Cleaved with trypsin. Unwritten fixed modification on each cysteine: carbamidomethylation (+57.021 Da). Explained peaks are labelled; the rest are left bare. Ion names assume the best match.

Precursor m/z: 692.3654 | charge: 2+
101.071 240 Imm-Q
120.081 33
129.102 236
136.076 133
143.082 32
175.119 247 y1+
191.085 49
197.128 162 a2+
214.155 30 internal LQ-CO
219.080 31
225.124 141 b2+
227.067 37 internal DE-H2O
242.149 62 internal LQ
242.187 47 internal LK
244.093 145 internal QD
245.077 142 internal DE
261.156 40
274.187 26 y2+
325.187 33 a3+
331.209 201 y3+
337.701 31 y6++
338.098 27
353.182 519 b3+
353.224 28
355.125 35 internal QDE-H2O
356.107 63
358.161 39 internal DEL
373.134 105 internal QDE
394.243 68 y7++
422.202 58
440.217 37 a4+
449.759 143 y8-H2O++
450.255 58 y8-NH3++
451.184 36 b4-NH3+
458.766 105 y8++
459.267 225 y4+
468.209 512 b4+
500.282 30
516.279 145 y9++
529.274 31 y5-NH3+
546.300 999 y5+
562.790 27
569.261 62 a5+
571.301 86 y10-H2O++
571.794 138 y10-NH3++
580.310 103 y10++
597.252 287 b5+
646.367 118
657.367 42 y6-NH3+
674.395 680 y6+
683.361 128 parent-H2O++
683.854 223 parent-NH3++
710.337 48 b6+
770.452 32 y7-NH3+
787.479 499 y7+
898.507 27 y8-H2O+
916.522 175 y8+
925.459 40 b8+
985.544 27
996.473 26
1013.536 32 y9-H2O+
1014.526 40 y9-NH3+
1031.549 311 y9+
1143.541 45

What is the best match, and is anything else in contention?
[-17.0265]-QLQDELKSQGVR (confidence 0.99)

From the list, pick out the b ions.
b2, b3, b4, b5, b6 and b8.